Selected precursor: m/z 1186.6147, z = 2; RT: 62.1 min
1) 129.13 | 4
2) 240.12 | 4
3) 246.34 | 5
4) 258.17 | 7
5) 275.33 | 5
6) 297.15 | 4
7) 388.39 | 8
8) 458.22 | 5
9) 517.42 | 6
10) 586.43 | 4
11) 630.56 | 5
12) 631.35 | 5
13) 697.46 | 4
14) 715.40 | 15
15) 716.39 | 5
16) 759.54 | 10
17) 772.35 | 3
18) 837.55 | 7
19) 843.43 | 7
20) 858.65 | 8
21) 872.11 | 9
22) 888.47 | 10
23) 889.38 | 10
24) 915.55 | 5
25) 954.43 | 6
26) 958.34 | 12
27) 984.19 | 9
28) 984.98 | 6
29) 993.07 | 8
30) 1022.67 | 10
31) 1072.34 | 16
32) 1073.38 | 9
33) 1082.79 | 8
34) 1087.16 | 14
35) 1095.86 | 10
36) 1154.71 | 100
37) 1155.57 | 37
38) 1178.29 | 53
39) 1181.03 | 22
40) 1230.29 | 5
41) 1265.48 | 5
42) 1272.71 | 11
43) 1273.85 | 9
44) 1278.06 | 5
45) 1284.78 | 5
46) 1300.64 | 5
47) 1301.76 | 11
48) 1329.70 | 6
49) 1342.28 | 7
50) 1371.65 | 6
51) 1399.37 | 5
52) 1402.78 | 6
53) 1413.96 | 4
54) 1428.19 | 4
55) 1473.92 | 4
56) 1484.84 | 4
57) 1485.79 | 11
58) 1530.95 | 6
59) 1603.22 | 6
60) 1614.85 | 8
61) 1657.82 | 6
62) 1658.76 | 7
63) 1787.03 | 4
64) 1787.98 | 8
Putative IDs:
- ISQEKEQQESLALEELELQK	firm
Modified residues: none
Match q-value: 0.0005
Species: Homo sapiens
Neutral mass: 2371.215 Da
Stretches of unproven order: I1-Q3, Q8-E9, S10-L11, Q19-K20
Peak annotations: 129.13 [y1-H2O+], 258.17 [y2-NH3+], 275.33 [y2+], 388.39 [y3+], 458.22 [b4+], 517.42 [y4+], 586.43 [b5+], 630.56 [y5+], 697.46 [b6-H2O+], 715.40 [b6+], 716.39 [b6+ M+1], 759.54 [y6+], 843.43 [b7+], 872.11 [b15++], 888.47 [y7+], 954.43 [b8-NH3+], 958.34 [y16++], 984.19 [b17-H2O++], 993.07 [b17++], 1022.67 [y17++], 1072.34 [y9+ or a9+], 1272.71 [y11+], 1273.85 [y11+ M+1], 1300.64 [b11+], 1371.65 [b12+], 1484.84 [b13+], 1657.82 [y14+], 1658.76 [y14+ M+1], 1787.03 [y15+]

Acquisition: Material from Homo sapiens was analysed. Interactome study of the invadopodia scaffold protein TKS5 (SH3PXD2A) in MDA-MB-231 breast cancer cells plated for 90 min on fibrillar type I collagen. Anti-GFP immunoprecipitates from cells stably expressing TKS5-GFP were compared with those from parental cells not expressing TKS5-GFP, in biological triplicate. Experimental condition: strain: MDA-MB-231; material: cell lysate; treatment: plated on fibrillar type I collagen; time: 90 min on collagen; extract: anti-GFP immunoprecipitation (GFP-Trap), on-bead digest. Proteins were subjected to digestion with trypsin. Fragmentation: HCD; instrument: Orbitrap Fusion. MS2 resolution: low (0.5 m/z tolerance).